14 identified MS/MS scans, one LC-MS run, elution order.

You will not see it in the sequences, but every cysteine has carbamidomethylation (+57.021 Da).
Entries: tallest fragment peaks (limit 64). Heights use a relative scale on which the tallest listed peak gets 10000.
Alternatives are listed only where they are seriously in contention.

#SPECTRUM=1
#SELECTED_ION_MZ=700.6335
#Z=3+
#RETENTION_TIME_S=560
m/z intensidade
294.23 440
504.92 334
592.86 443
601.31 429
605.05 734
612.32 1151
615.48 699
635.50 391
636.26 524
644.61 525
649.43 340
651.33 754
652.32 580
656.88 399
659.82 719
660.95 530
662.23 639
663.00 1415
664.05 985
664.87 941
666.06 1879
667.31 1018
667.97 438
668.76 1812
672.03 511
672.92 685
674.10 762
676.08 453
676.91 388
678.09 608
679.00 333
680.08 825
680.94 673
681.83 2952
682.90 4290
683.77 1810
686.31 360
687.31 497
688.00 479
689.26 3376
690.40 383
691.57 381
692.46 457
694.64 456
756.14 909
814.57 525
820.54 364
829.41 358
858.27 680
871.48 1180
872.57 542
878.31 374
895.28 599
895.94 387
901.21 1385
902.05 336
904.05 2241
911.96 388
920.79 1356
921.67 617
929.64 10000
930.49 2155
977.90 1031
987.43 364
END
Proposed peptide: NKGSSNCEGGTHGYNNEFK (firm)
Calculated mass: 2098.8763 Da
Precursor error: +1.1 ppm
Residues whose order the peaks leave open: S4-E8, G9-H12, G13-Y14, N15-E17, F18-K19
Labelled peaks:
| m/z | ion |
|---|---|
| 294.23 | y(2) +FK |
| 651.33 | y(5) +NNE |
| 871.48 | y(7) +GY |
| 612.32 | y(11)^2 |
| 901.21 | y(16)^2 |
| 929.64 | y(17)^2 +G |
| 663.00 | y(18)^3 +K |
| 904.05 | b(17)^2 |
| 872.57 | y(7) isotope |

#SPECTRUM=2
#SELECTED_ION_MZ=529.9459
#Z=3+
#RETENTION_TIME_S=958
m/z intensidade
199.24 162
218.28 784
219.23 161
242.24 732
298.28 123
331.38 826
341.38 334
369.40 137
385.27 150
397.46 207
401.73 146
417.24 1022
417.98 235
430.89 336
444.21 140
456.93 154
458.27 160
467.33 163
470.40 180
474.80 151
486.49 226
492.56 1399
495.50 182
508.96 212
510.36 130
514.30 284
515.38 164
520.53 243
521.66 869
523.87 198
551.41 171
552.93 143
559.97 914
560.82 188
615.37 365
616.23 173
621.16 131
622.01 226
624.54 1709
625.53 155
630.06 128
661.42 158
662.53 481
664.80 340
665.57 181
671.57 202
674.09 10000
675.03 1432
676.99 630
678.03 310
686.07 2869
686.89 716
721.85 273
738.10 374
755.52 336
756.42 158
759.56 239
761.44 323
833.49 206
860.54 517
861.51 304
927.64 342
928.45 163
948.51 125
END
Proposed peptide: LKVEGLDGDGEKEAK (firm)
Calculated mass: 1586.8152 Da
Precursor error: +0.4 ppm
Residues whose order the peaks leave open: G5-D7, G8-D9, G10-E13, A14-K15
Labelled peaks:
| m/z | ion |
|---|---|
| 218.28 | y(2) +AK |
| 331.38 | y(6)^2 |
| 833.49 | y(8) +GD |
| 417.24 | y(8)^2 |
| 559.97 | y(11)^2 +GLD |
| 624.54 | y(12)^2 +E |
| 674.09 | y(13)^2 +V |
| 738.10 | y(14)^2 +K |
| 492.56 | y(14)^3 |
| 242.24 | b(2) +LK |
| 341.38 | b(3) +V |
| 755.52 | b(7) |
| 927.64 | b(9) +GD |
| 686.07 | b(13)^2 |
| 615.37 | y(12)-H2O^2 |
| 676.99 | b(13)-H2O^2 |
| 756.42 | b(7) isotope |
| 928.45 | b(9) isotope |

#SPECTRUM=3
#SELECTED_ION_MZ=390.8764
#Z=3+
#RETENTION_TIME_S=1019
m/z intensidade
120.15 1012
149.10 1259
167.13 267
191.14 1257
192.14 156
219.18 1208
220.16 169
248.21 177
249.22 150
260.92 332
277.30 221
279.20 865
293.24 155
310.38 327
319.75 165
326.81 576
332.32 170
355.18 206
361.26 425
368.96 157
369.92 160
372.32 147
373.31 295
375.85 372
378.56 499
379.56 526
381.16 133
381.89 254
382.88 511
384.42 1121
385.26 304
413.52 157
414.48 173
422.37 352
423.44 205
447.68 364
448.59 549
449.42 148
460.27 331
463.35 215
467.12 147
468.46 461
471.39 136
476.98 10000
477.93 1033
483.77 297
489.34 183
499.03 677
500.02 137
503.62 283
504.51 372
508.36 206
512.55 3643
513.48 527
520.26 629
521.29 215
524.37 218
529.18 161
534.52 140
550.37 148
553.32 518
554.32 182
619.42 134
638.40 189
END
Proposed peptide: FAGEKNYLTK (firm)
Calculated mass: 1169.6081 Da
Precursor error: -0.6 ppm
Residues whose order the peaks leave open: G3-N6, L8-K10
Labelled peaks:
| m/z | ion |
|---|---|
| 361.26 | y(3) +LTK |
| 524.37 | y(4) +Y |
| 476.98 | y(8)^2 |
| 512.55 | y(9)^2 +A |
| 219.18 | b(2) +FA |
| 191.14 | a(2) |
| 120.15 | immonium F |

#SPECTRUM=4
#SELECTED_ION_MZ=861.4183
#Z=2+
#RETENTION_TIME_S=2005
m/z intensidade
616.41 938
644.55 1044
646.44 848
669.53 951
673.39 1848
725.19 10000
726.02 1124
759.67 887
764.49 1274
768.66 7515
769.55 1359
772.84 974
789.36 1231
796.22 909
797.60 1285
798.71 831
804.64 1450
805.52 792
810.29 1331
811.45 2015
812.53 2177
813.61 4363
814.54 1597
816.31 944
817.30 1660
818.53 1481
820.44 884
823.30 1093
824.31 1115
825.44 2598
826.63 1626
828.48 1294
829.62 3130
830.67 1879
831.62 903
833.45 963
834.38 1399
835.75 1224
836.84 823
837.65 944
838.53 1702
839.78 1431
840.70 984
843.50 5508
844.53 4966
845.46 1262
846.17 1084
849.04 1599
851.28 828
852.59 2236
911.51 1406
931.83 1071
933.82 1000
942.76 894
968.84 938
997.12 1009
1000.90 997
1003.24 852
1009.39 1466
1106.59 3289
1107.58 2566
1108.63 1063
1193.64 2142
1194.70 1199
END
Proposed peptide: SVSPSASPVVCYQANR (good)
Calculated mass: 1720.8203 Da
Precursor error: +1.0 ppm
Residues whose order the peaks leave open: S1-V2, P4-A6, P8-V9, C11-R16
Labelled peaks:
| m/z | ion |
|---|---|
| 811.45 | y(6) |
| 1106.59 | y(9) +PVV |
| 1193.64 | y(10) +S |
| 725.19 | y(13)^2 +PSA |
| 768.66 | y(14)^2 +S |
| 616.41 | b(7) |
| 812.53 | b(9) +PV |
| 911.51 | b(10) +V |
| 852.59 | p-H2O^2 |
| 1107.58 | y(9) isotope |
| 1194.70 | y(10) isotope |

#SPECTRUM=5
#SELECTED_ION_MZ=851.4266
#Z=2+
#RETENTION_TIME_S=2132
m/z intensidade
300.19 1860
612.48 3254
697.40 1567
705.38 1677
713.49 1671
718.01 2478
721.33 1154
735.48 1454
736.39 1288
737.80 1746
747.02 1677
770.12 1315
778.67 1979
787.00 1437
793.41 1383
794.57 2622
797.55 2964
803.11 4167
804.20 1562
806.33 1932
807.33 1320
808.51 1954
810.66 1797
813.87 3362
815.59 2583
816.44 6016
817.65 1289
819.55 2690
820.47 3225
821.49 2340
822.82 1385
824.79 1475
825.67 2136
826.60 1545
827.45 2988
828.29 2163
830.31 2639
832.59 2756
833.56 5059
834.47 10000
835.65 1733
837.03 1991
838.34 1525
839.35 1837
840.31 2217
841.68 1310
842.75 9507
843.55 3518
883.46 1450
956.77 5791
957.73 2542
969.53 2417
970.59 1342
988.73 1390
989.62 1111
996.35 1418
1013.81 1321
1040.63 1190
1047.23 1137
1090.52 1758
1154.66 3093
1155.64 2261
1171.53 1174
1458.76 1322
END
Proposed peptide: SETMVNAQQTPLGTPK (good)
Calculated mass: 1700.8403 Da
Precursor error: -1.0 ppm
Residues whose order the peaks leave open: S1-V5, P11-T14, P15-K16
Labelled peaks:
| m/z | ion |
|---|---|
| 612.48 | y(6) |
| 713.49 | y(7) +T |
| 841.68 | y(8) +Q |
| 969.53 | y(9) +Q |
| 1040.63 | y(10) +A |
| 1154.66 | y(11) +N |
| 1090.52 | b(10) |
| 1458.76 | b(14) |
| 300.19 | b(3)-H2O |
| 705.38 | a(7) |
| 842.75 | p-H2O^2 |
| 970.59 | y(9) isotope |
| 1155.64 | y(11) isotope |

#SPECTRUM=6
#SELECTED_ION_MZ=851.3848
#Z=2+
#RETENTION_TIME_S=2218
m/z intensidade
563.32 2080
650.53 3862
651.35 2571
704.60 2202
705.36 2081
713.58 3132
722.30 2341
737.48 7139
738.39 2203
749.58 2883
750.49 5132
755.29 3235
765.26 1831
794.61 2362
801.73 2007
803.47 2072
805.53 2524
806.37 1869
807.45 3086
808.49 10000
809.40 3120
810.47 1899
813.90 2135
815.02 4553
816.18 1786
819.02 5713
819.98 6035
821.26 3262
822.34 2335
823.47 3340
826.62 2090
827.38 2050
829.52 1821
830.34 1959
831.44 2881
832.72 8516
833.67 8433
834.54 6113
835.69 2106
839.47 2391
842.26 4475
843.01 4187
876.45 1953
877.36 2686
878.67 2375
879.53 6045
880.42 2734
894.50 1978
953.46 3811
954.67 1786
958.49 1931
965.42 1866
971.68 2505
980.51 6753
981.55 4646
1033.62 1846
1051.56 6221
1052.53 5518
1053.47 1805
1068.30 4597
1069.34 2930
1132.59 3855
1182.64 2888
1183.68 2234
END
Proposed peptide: IYMNQVCDDTVTSR (good)
Calculated mass: 1700.7498 Da
Precursor error: +3.1 ppm
Residues whose order the peaks leave open: I1-Y2, M3-Q5, C7-D9, T10-R14
Labelled peaks:
| m/z | ion |
|---|---|
| 563.32 | y(5) |
| 953.46 | y(8) +CDD |
| 1052.53 | y(9) +V |
| 713.58 | y(12)^2 +MNQ |
| 650.53 | b(5) |
| 749.58 | b(6) +V |
| 842.26 | p-H2O^2 |
| 1053.47 | y(9) isotope |

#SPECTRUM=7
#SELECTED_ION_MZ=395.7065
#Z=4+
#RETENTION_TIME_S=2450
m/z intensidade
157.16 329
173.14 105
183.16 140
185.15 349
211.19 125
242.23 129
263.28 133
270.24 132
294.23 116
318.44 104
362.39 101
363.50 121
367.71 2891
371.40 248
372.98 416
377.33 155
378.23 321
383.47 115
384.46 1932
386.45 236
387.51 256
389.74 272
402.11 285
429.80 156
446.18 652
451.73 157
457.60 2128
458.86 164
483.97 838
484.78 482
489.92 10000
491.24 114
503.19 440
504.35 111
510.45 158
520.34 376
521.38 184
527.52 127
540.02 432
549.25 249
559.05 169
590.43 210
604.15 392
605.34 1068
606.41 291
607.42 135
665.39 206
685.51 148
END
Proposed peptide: LPYQYLHYAHFK (good)
Calculated mass: 1578.7983 Da
Precursor error: -0.9 ppm
Residues whose order the peaks leave open: P2-Y3, Q4-L6, H7-K12
Labelled peaks:
| m/z | ion |
|---|---|
| 604.15 | y(9)^2 |
| 489.92 | y(11)^3 +PY |
| 389.74 | b(6)^2 |

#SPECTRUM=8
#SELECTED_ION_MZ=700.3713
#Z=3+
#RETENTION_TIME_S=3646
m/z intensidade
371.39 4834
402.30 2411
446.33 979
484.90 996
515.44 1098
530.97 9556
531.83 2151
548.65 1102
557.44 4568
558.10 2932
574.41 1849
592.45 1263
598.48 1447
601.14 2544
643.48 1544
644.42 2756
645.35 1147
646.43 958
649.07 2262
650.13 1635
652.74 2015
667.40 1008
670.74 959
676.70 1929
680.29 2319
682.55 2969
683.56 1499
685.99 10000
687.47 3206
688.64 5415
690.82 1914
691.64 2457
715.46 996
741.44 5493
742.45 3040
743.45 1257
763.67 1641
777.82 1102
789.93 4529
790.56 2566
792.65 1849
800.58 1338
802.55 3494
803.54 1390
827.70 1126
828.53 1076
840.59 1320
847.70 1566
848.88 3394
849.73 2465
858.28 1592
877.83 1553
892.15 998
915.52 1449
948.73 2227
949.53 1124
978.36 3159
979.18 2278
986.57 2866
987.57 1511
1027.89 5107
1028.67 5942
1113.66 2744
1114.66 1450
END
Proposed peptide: AKGPGSGGLSSSPSEILQELGK (good)
Calculated mass: 2098.0906 Da
Precursor error: +0.7 ppm
Residues whose order the peaks leave open: A1-S10, P13-E15, G21-K22
Labelled peaks:
| m/z | ion |
|---|---|
| 446.33 | y(4) |
| 574.41 | y(5) +Q |
| 687.47 | y(6) +L |
| 800.58 | y(7) +I |
| 1113.66 | y(10) +PSE |
| 601.14 | y(11)^2 +S |
| 644.42 | y(12)^2 +S |
| 986.57 | b(12) |
| 763.67 | b(17)^2 |
| 827.70 | b(18)^2 +Q |
| 892.15 | b(19)^2 +E |
| 948.73 | b(20)^2 +L |
| 987.57 | b(12) isotope |
| 1114.66 | y(10) isotope |

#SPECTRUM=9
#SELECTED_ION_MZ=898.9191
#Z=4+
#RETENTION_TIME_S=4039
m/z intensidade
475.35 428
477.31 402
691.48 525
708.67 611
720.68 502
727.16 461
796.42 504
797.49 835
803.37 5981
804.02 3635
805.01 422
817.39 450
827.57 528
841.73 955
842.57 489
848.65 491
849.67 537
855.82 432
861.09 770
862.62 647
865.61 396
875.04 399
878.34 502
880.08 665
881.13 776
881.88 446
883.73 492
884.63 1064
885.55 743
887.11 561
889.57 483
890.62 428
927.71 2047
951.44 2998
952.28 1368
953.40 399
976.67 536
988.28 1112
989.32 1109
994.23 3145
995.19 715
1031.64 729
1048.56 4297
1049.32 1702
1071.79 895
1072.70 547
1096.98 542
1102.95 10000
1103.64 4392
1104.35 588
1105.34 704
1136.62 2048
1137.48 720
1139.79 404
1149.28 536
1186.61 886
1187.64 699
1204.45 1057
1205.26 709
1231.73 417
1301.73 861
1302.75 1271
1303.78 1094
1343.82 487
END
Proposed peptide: WTYYQAEEDPGREQTGLEAHSLGLDTTSYFK (firm)
Calculated mass: 3591.6430 Da
Precursor error: +1.2 ppm
Residues whose order the peaks leave open: A6-E7, P10-H20, S21-L22, G23-K31
Labelled peaks:
| m/z | ion |
|---|---|
| 1031.64 | y(9) |
| 1231.73 | y(11) +SL |
| 1204.45 | y(22)^2 |
| 803.37 | y(22)^3 |
| 884.63 | y(24)^3 +ED |
| 951.44 | y(26)^3 +AE |
| 994.23 | y(27)^3 +Q |
| 1048.56 | y(28)^3 +Y |
| 1102.95 | y(29)^3 +Y |
| 1136.62 | y(30)^3 +T |
| 1071.79 | b(8) |
| 1186.61 | b(9) +D |
| 796.42 | b(6)-NH3 |
| 841.73 | y(15)^2 or y(23)^3 |
| 927.71 | y(25)^3 or b(15)^2 |
| 1072.70 | b(8) isotope |
| 1187.64 | b(9) isotope |

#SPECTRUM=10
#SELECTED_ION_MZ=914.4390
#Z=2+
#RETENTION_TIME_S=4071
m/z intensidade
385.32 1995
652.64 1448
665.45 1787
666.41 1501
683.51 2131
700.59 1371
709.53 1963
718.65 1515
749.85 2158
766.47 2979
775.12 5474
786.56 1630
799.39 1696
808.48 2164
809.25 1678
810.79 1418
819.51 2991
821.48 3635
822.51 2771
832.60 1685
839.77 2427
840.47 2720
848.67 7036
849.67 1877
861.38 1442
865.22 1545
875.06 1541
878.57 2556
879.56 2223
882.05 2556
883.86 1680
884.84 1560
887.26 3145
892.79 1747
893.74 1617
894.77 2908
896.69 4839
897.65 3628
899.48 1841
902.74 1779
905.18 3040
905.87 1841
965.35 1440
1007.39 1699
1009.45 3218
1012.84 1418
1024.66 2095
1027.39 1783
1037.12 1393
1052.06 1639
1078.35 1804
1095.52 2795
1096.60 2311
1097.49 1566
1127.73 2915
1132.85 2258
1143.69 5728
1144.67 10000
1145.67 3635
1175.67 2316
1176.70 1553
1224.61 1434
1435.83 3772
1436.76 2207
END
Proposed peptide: HIAQMANQDPESILFN (good)
Calculated mass: 1826.8621 Da
Precursor error: +0.7 ppm
Residues whose order the peaks leave open: H1-N7, Q8-D9, P10-I13
Labelled peaks:
| m/z | ion |
|---|---|
| 819.51 | y(7) |
| 766.47 | b(7) |
| 1009.45 | b(9) +QD |
| 1435.83 | b(13) |
| 775.12 | b(14)^2 +L |
| 848.67 | b(15)^2 +F |
| 905.18 | p-H2O^2 |
| 1436.76 | b(13) isotope |

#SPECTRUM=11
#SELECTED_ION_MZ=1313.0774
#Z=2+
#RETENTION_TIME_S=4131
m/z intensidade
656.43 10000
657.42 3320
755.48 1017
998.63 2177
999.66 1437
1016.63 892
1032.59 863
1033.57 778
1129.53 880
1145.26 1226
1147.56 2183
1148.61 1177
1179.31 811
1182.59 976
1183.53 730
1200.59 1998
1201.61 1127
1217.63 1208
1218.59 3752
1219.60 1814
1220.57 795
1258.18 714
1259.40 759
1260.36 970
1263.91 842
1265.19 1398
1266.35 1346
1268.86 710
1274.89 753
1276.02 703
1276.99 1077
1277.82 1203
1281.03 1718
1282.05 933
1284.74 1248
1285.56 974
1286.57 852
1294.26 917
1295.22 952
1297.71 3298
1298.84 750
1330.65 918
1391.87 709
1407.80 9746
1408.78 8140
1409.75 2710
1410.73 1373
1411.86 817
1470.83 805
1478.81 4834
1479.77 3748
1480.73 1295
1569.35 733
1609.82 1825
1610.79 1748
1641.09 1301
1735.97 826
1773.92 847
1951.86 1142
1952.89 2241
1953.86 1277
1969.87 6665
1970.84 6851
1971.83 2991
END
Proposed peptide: YADIESSSYMAPYDNYVPSAPER (good)
Calculated mass: 2624.1377 Da
Precursor error: +1.0 ppm
Residues whose order the peaks leave open: Y1-Y9, P12-D14, N15-Y16, P18-R23
Labelled peaks:
| m/z | ion |
|---|---|
| 656.43 | y(6) |
| 755.48 | y(7) +V |
| 1032.59 | y(9) +NY |
| 1407.80 | y(12) +PYD |
| 1478.81 | y(13) +A |
| 1609.82 | y(14) +M |
| 1016.63 | b(9) |
| 1218.59 | b(11) +MA |
| 1969.87 | b(17) |
| 998.63 | b(9)-H2O |
| 1129.53 | b(10)-H2O |
| 1200.59 | b(11)-H2O |
| 1297.71 | b(12)-H2O |
| 1951.86 | b(17)-H2O |
| 1952.89 | b(17)-NH3 |
| 1147.56 | b(10) or y(10) |
| 657.42 | y(6) isotope |
| 999.66 | b(9)-H2O isotope |
| 1201.61 | b(11)-H2O isotope |
| 1219.60 | b(11) isotope |
| 1298.84 | b(12)-H2O isotope |
| 1408.78 | y(12) isotope |
| 1479.77 | y(13) isotope |
| 1610.79 | y(14) isotope |
| 1953.86 | b(17)-NH3 isotope |
| 1970.84 | b(17) isotope |

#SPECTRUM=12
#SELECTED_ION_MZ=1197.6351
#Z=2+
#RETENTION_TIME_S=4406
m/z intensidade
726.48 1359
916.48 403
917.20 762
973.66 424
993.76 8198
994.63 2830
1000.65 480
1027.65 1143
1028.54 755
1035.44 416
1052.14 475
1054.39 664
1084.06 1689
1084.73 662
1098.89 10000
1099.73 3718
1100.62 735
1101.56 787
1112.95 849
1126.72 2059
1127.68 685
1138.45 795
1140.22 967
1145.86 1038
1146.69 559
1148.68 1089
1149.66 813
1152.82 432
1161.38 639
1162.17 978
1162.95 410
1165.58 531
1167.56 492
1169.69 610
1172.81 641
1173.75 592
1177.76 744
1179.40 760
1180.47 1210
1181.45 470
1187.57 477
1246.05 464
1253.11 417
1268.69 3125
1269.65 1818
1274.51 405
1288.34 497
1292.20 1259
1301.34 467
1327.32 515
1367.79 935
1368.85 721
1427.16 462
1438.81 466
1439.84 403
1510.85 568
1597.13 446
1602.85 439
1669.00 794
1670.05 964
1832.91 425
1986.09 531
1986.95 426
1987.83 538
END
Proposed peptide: VVPLPGPPGAAGLPGSPGFPGPQGDR (good)
Calculated mass: 2393.2492 Da
Precursor error: +2.7 ppm
Residues whose order the peaks leave open: P3-L4, P5-G6, P7-A11, G12-L13, P14-S16, P17-F19, P20-R26
Labelled peaks:
| m/z | ion |
|---|---|
| 726.48 | y(7) |
| 1027.65 | y(10) +PGF |
| 1268.69 | y(13) +PGS |
| 1438.81 | y(15) +GL |
| 916.48 | y(20)^2 |
| 1986.09 | y(22) +PG |
| 993.76 | y(22)^2 |
| 1098.89 | y(24)^2 +PL |
| 1126.72 | b(13) |
| 1367.79 | b(16) +PGS |
| 1669.00 | b(19) +PGF |
| 1028.54 | y(10) isotope |
| 1127.68 | b(13) isotope |
| 1269.65 | y(13) isotope |
| 1368.85 | b(16) isotope |
| 1439.84 | y(15) isotope |
| 1670.05 | b(19) isotope |
| 1986.95 | y(22) isotope |

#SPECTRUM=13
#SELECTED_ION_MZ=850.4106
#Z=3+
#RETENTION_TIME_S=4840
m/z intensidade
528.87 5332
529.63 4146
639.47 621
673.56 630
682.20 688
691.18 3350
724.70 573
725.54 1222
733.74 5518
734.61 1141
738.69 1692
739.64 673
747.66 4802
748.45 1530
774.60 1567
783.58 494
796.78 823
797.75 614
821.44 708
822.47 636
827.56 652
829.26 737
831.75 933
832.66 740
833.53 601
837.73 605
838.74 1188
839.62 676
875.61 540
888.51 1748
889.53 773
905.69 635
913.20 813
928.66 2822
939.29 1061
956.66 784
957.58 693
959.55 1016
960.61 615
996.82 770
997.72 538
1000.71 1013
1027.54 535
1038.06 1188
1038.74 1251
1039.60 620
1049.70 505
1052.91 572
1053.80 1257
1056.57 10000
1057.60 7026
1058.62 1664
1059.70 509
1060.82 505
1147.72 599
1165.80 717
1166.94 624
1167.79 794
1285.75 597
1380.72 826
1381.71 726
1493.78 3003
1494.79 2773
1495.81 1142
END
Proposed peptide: SEDILDYGPFKDIPAYSQDTFK (firm)
Calculated mass: 2548.2010 Da
Precursor error: +3.5 ppm
Residues whose order the peaks leave open: S1-D6, Y7-D12, Q18-K22
Labelled peaks:
| m/z | ion |
|---|---|
| 725.54 | y(6) |
| 888.51 | y(7) +Y |
| 959.55 | y(8) +A |
| 1056.57 | y(9) +P |
| 528.87 | y(9)^2 |
| 939.29 | y(16)^2 |
| 1380.72 | b(12) |
| 691.18 | b(12)^2 |
| 1493.78 | b(13) +I |
| 747.66 | b(13)^2 |
| 831.75 | b(15)^2 +PA |
| 913.20 | b(16)^2 +Y |
| 956.66 | b(17)^2 +S |
| 738.69 | b(13)-H2O^2 |
| 889.53 | y(7) isotope |
| 960.61 | y(8) isotope |
| 1057.60 | y(9) isotope |
| 1381.71 | b(12) isotope |
| 1494.79 | b(13) isotope |

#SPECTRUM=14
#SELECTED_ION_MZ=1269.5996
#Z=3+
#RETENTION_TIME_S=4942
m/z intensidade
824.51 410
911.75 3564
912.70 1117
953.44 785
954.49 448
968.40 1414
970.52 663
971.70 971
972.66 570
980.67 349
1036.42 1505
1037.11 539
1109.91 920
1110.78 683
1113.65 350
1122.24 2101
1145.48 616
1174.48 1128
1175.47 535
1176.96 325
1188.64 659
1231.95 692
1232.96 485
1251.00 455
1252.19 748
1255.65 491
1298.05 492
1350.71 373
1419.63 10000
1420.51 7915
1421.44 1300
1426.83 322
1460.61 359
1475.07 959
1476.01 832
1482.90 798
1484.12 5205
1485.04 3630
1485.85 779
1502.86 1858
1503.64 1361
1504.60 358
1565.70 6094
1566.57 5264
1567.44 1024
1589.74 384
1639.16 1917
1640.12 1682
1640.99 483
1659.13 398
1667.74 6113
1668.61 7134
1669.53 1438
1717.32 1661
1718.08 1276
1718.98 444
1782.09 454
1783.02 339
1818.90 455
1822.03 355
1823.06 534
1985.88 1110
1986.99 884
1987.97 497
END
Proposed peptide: MNEVGFYEPFMDEPSVIPNKPYTEEELVEFVK (good)
Calculated mass: 3805.7783 Da
Precursor error: -0.4 ppm
Residues whose order the peaks leave open: M1-E3, P9-M11, P14-V16, P18-K20, P21-K32
Labelled peaks:
| m/z | ion |
|---|---|
| 1482.90 | y(12) |
| 911.75 | y(15)^2 +PNK |
| 968.40 | y(16)^2 +I |
| 1109.91 | y(19)^2 +PSV |
| 1174.48 | y(20)^2 +E |
| 1231.95 | y(21)^2 +D |
| 1419.63 | y(24)^2 +PFM |
| 1484.12 | y(25)^2 +E |
| 1565.70 | y(26)^2 +Y |
| 1639.16 | y(27)^2 +F |
| 1667.74 | y(28)^2 +G |
| 1717.32 | y(29)^2 +V |
| 970.52 | b(8) |
| 1460.61 | b(12) |
| 1589.74 | b(13) +E |
| 1985.88 | b(17) |
| 953.44 | b(8)-NH3 |
| 1668.61 | b(14)-H2O |
| 1475.07 | y(25)-H2O^2 or y(25)-NH3^2 |
| 954.49 | b(8)-NH3 isotope |
| 1669.53 | b(14)-H2O isotope |
| 1986.99 | b(17) isotope |

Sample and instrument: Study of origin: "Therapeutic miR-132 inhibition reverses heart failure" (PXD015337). This sample is of Rattus norvegicus origin. Sample conditions: material: neonatal rat cardiomyocytes, membrane protein fraction. The enzyme used for digestion was trypsin. The peptides were measured on Orbitrap Fusion Lumos. Fragment masses are of low resolution, good to about 0.5 m/z.